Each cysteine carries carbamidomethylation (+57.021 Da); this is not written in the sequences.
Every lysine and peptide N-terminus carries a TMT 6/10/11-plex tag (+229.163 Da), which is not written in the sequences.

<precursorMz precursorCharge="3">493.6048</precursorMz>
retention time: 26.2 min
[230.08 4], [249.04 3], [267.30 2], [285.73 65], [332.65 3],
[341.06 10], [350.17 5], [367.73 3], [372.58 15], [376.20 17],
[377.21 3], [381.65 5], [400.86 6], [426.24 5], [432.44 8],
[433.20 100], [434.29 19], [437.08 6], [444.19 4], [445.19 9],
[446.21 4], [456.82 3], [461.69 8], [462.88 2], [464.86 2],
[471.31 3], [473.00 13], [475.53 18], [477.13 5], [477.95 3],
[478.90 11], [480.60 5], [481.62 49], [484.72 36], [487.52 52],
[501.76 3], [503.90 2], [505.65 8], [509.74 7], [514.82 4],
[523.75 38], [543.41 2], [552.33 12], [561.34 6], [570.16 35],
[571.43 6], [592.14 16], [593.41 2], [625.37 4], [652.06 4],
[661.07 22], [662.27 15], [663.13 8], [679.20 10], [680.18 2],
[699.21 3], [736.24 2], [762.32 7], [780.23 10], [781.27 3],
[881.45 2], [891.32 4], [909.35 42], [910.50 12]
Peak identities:
y_1	376.20
y_2	433.20
y_3	570.16
y_3++	285.73
y_4	699.21
y_6++	444.19
b_3	445.19
b_4	592.14
b_5	679.20
b_6	780.23
b_7	909.35
b_8++	523.75
b_9++	552.33
b_6-H2O	762.32
b_7-H2O	891.32
prec-H2O+++	487.52
y_1 isotope	377.21
y_2 isotope	434.29
b_5 isotope	680.18
b_6 isotope	781.27
b_7 isotope	910.50
Proposed sequence: GSAFSTEHGK (confidence 99%)
PTMs: only the fixed ones | Molecular formula: C59[13C]8H105N15[15N]2O20 | Precursor error: -0.3 ppm | Bond coverage: 7 of 9 | Neutral mass: 1477.793 Da | Order not shown by the fragments: G1-A3

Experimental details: Organisms in this study: Homo sapiens and Mus musculus. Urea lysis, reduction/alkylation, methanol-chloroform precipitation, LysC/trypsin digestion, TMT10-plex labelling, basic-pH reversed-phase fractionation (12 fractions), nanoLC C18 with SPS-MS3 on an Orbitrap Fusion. The protease here was trypsin. Fragmentation by CID. Fragment m/z values are accurate only to about 0.5.